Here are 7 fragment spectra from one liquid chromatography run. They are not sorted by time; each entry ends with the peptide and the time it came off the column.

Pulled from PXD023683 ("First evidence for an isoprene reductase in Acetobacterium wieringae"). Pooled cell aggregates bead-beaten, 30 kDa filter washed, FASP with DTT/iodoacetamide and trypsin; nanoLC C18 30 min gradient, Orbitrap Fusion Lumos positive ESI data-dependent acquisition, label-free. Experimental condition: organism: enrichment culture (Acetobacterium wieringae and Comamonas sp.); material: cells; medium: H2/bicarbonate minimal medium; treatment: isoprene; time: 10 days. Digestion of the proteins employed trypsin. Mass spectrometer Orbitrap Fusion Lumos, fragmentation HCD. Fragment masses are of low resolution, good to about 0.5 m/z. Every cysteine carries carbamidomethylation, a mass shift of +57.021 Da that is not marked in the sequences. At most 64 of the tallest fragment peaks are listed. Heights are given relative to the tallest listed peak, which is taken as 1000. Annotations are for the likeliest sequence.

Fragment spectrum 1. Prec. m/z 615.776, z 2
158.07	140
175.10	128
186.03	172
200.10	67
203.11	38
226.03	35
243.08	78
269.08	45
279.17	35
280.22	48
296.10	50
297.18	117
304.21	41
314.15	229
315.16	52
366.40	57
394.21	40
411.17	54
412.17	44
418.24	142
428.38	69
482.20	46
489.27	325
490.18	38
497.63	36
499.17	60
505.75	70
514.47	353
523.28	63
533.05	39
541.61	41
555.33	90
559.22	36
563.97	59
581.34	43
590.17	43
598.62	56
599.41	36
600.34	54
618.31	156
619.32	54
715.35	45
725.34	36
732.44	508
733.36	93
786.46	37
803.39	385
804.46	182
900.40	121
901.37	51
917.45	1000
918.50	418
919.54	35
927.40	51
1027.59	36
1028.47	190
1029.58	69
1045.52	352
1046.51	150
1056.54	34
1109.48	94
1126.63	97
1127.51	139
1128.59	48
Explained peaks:
175.10  y1
304.21  y2
418.24  y3
489.27  y4
618.31  y5
732.44  y6
803.39  y7
917.45  y8
1045.52  y9
523.28  y9(2+)
186.03  b2
314.15  b3
499.17  b5
927.40  b9
1056.54  b10
600.34  y5-H2O
715.35  y6-NH3
786.46  y7-NH3
900.40  y8-NH3
514.47  y9-H2O(2+)
296.10  b3-H2O
297.18  b3-NH3
411.17  b4-NH3
482.20  b5-NH3
725.34  b7-NH3
158.07  a2 or y1-NH3
1028.47  y9-NH3 or a10
490.18  y4+i
619.32  y5+i
733.36  y6+i
804.46  y7+i
901.37  y8-NH3+i
918.50  y8+i
1046.51  y9+i
Proposed sequence: NAQNANEANER, probability 99%
RT (min): 18.6

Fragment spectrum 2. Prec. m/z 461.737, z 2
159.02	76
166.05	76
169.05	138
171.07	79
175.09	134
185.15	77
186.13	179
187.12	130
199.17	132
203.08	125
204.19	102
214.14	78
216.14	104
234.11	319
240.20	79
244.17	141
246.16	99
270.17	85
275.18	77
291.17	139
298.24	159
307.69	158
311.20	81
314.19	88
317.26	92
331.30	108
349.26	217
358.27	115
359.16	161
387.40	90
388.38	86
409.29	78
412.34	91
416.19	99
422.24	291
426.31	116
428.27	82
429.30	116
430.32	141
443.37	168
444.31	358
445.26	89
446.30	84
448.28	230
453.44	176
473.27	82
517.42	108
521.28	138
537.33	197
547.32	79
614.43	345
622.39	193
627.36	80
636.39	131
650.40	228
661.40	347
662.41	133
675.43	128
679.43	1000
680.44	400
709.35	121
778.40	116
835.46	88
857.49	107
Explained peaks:
234.11  y2
291.17  y3
422.24  y4
521.28  y5
622.39  y6
679.43  y7
778.40  y8
835.46  y9
244.17  b3
409.29  y9-H2O(2+)
614.43  b7-H2O
216.14  a3 or y2-H2O
661.40  a8 or y7-H2O
680.44  y7+i
Proposed sequence: SGVGTVMGSK, probability 99%
RT (min): 25.2

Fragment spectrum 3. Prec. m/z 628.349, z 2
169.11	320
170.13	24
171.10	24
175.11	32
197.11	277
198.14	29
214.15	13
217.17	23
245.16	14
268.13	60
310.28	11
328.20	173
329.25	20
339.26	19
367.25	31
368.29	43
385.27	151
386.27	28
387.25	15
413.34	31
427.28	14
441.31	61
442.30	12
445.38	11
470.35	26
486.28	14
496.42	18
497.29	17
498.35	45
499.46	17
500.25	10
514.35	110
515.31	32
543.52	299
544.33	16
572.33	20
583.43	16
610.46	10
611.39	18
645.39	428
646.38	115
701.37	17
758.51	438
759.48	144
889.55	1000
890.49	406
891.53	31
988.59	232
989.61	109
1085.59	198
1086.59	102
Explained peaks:
175.11  y1
385.27  y3
514.35  y4
645.39  y5
758.51  y6
889.55  y7
988.59  y8
1085.59  y9
543.52  y9(2+)
171.10  b2
268.13  b3
498.35  b5
611.39  b6
368.29  y3-NH3
470.35  a5
386.27  y3+i
499.46  b5+i
515.31  y4+i
646.38  y5+i
759.48  y6+i
890.49  y7+i
989.61  y8+i
1086.59  y9+i
Proposed sequence: GLPVMIMEPLR, probability 99%
RT (min): 39.8

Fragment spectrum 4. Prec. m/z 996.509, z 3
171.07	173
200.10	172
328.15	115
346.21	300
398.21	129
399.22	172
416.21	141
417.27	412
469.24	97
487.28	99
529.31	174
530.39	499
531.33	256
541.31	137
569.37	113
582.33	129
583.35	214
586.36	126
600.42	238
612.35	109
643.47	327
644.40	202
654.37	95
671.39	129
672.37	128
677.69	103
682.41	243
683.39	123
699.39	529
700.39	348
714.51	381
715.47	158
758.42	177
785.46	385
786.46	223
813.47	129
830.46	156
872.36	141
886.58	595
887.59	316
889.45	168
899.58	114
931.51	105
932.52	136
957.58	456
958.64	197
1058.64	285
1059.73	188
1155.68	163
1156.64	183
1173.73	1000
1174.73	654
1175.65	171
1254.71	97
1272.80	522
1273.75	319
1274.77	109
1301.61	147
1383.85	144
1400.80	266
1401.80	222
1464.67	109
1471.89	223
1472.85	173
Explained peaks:
346.21  y3
417.27  y4
530.39  y5
643.47  y6
714.51  y7
785.46  y8
886.58  y9
957.58  y10
1058.64  y11
1173.73  y12
1272.80  y13
1400.80  y14
1471.89  y15
171.07  b2
399.22  b4
600.42  b6
699.39  b7
830.46  b8
931.51  b9
328.15  y3-H2O
1254.71  y13-H2O
582.33  b6-H2O
583.35  b6-NH3
682.41  b7-NH3
813.47  b8-NH3
671.39  a7
1155.68  y12-H2O or b11-H2O
1156.64  y12-NH3 or b11-NH3
683.39  b7-NH3+i
715.47  y7+i
786.46  y8+i
887.59  y9+i
958.64  y10+i
1059.73  y11+i
1174.73  y12+i
1273.75  y13+i
1401.80  y14+i
1472.85  y15+i
Proposed sequence: AVLDSNVMTNQNTQAQVDTATAAILAAQK, probability 99%
RT (min): 38.7

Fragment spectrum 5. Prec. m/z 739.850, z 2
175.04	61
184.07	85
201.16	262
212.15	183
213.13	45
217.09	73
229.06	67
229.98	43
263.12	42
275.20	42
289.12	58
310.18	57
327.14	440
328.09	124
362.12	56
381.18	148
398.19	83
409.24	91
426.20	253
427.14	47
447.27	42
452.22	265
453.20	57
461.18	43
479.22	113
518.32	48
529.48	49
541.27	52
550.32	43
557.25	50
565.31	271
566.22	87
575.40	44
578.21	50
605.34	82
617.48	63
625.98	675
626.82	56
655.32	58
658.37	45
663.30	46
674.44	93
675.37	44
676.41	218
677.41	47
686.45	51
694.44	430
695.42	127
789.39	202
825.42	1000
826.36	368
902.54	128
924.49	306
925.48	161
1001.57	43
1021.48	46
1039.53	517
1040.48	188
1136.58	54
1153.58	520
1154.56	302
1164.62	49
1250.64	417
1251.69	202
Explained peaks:
175.04  y1
289.12  y2
452.22  y3
565.31  y4
694.44  y5
825.42  y6
924.49  y7
1039.53  y8
1153.58  y9
1250.64  y10
625.98  y10(2+)
229.06  b2
676.41  y5-H2O
1021.48  y8-H2O
1136.58  y9-NH3
212.15  b2-NH3
201.16  a2
453.20  y3+i
566.22  y4+i
695.42  y5+i
826.36  y6+i
925.48  y7+i
1040.48  y8+i
1154.56  y9+i
1251.69  y10+i
Proposed sequence: DLPNDVMEIYNR, probability 99%
RT (min): 36.5

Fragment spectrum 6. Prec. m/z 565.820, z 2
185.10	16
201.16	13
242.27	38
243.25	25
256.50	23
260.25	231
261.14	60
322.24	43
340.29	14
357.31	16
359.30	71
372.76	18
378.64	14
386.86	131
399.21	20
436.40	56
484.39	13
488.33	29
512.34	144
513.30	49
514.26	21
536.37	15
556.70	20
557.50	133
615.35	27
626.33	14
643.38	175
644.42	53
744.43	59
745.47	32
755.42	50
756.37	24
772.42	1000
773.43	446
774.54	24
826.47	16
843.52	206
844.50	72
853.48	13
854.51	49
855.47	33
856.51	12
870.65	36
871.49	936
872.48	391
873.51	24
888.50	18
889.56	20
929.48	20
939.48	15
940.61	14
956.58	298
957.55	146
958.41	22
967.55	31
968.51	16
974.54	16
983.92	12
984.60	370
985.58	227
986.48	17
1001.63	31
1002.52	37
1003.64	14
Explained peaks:
260.25  y2
359.30  y3
488.33  y4
399.21  b3
512.34  b4
643.38  b5
772.42  b6
386.86  b6(2+)
871.49  b7
984.60  b8
242.27  y2-H2O
755.42  b6-NH3
854.51  b7-NH3
967.55  b8-NH3
615.35  a5
744.43  a6
843.52  a7
956.58  y8-H2O or a8
513.30  b4+i
644.42  b5+i
756.37  b6-NH3+i
773.43  b6+i
855.47  b7-NH3+i
872.48  b7+i
968.51  b8-NH3+i
985.58  b8+i
Proposed sequence: RQNLMEVIK, probability 99%
RT (min): 29.6

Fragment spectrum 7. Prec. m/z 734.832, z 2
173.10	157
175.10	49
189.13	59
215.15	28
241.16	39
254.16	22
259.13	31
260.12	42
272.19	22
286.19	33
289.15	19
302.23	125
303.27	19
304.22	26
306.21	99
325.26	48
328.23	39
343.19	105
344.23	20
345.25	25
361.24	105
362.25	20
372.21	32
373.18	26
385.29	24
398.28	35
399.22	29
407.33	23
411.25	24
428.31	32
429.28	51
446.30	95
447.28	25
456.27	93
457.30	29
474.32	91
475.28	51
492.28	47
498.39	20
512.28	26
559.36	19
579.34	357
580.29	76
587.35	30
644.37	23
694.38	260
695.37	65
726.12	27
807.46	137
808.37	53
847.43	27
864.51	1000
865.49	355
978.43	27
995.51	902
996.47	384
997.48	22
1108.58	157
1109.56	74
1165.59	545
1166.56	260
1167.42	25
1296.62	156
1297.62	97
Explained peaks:
175.10  y1
306.21  y2
492.28  y4
579.34  y5
694.38  y6
807.46  y7
864.51  y8
995.51  y9
498.39  y9(2+)
1108.58  y10
1165.59  y11
1296.62  y12
173.10  b2
304.22  b3
361.24  b4
474.32  b5
289.15  y2-NH3
847.43  y8-NH3
978.43  y9-NH3
286.19  b3-H2O
343.19  b4-H2O
456.27  b5-H2O
587.35  b6-H2O
644.37  b7-H2O
446.30  a5
362.25  b4+i
580.29  y5+i
695.37  y6+i
808.37  y7+i
865.49  y8+i
996.47  y9+i
1109.56  y10+i
1166.56  y11+i
1297.62  y12+i
Proposed sequence: TAMGLMGLDSGEMR, probability 99%
RT (min): 35.6